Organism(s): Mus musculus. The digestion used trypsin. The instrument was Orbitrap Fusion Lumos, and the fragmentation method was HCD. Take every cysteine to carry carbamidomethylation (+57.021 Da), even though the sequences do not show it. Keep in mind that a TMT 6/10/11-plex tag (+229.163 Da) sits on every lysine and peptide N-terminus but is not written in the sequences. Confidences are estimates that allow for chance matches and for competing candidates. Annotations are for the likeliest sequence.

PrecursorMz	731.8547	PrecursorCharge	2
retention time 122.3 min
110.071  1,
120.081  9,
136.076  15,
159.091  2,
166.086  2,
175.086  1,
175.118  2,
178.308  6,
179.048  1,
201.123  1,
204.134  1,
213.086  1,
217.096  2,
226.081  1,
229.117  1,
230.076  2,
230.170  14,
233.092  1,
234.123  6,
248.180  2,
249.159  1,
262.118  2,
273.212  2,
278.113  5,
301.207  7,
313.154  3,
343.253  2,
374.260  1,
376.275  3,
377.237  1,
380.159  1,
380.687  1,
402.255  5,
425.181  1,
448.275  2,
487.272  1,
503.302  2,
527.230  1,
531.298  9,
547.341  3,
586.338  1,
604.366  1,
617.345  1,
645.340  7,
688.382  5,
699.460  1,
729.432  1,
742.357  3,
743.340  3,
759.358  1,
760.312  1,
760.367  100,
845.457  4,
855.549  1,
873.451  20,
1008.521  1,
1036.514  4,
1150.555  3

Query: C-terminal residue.
F, phenylalanine.

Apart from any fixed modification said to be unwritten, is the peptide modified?
None to report.

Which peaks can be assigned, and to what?
y1 166.086
y2 313.154
b1 301.207
b2 402.255
b3 531.298
b4 645.340
b5 760.367
b6 873.451
b7 1036.514
b8 1150.555
b5-H2O 742.357
b5-NH3 743.340
a1 273.212
a2 374.260
a3 503.302
a4 617.345
a6 845.457
a7 1008.521
int DI-CO 201.123
int DI 229.117
int ND 230.076
int NF-CO 234.123
int NF 262.118
int YN 278.113
int YNF 425.181
Imm-F 120.081
Imm-Y 136.076
cleaved tag 230.170

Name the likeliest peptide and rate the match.
ATENDIYNFF [99%]

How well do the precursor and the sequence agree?
The theoretical m/z is 731.8562, which gives an error of -2.1 ppm.

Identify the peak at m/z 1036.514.
The ion b7 accounts for m/z 1036.514: the first 7 residues (ATENDIY), charge 1+.

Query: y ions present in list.
y1 and y2.